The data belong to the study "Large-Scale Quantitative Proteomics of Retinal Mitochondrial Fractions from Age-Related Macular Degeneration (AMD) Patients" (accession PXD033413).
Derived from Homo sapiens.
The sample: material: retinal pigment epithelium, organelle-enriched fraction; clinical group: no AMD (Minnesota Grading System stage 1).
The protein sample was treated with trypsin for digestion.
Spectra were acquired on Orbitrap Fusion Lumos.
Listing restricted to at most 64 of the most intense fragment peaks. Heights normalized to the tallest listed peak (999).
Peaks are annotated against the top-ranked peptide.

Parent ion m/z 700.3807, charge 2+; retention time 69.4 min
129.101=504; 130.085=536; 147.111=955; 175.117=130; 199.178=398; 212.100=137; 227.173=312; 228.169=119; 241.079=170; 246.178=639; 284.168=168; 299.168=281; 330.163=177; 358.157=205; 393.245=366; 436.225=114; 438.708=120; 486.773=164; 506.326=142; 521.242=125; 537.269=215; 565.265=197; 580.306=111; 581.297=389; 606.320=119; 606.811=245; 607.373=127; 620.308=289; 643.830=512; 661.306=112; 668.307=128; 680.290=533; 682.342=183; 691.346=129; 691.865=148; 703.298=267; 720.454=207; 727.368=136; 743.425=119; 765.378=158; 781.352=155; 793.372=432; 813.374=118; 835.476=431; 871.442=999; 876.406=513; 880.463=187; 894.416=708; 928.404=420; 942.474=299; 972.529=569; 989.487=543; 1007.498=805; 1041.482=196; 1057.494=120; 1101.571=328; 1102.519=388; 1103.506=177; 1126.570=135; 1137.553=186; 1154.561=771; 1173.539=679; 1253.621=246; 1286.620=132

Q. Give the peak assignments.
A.
y1 +K	147.111
y2 +V	246.178
y3 +F	393.245
y4 +L	506.326
y5 +T	607.373
y6 +I	720.454
y7 +D	835.476
y8 +H	972.529
y8^2	486.773
y9 +E	1101.571
y11^2 +GQ	643.830
b3 +LGQ	299.168
b5 +EH	565.265
b6 +D	680.290
b7 +I	793.372
b8 +T	894.416
b9 +L	1007.498
b10 +F	1154.561
b11 +V	1253.621
y1-H2O	129.101
y1-NH3	130.085
y2-H2O	228.169
y10-H2O^2	606.320
y10-NH3^2	606.811
b8-H2O	876.406
b8-H2O^2	438.708
b9-H2O	989.487
b10-NH3	1137.553
a5	537.269
a7	765.378
a10	1126.570
parent-NH3^2	691.865
internal DIT	330.163

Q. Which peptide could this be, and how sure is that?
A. LGQEHDITLFVK, probability 0.99

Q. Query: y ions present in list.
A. y1, y2, y3, y4, y5, y6, y7, y8, y9 and y11.

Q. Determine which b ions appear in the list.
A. b3, b5, b6, b7, b8, b9, b10 and b11.

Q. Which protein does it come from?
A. Chloride intracellular channel protein 6 (CLIC6, Q96NY7), residues 447 to 458.

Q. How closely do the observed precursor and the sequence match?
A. With a calculated m/z of 700.3826, the error comes to -2.8 ppm.